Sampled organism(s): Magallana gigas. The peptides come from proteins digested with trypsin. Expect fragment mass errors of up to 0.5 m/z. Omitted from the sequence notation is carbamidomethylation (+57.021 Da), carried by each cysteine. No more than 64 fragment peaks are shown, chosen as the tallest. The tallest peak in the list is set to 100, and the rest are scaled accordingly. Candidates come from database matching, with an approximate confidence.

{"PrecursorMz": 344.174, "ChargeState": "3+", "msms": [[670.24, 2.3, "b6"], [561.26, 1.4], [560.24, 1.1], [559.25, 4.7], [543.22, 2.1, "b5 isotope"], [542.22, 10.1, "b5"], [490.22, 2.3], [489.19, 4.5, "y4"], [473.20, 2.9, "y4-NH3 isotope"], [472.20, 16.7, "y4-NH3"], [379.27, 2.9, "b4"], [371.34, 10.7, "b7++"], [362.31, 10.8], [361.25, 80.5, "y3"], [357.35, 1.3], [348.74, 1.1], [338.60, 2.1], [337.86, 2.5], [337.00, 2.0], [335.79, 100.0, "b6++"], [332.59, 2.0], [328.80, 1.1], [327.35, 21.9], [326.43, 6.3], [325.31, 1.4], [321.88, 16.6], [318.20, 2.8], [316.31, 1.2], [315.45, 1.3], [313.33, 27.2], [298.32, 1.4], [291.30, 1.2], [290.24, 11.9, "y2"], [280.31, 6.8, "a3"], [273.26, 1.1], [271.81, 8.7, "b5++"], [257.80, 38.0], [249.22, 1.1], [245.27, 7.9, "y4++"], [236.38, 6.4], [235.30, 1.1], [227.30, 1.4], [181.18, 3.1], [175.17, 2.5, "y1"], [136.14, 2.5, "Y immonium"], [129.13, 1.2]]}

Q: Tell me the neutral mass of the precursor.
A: Take the m/z, subtract 1.00728, multiply what remains by 3, and you get 1029.500 Da.

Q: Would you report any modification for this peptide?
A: Modifications to report: none.

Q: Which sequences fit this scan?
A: IHGAYQADR (prob. 0.99)

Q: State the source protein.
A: Uncharacterized protein (CGI_10025766, K1RJI3), residues 21 to 29 (not unique: other genes encoding it, 1).

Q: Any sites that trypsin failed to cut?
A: Zero.

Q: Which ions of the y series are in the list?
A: y1, y2, y3 and y4.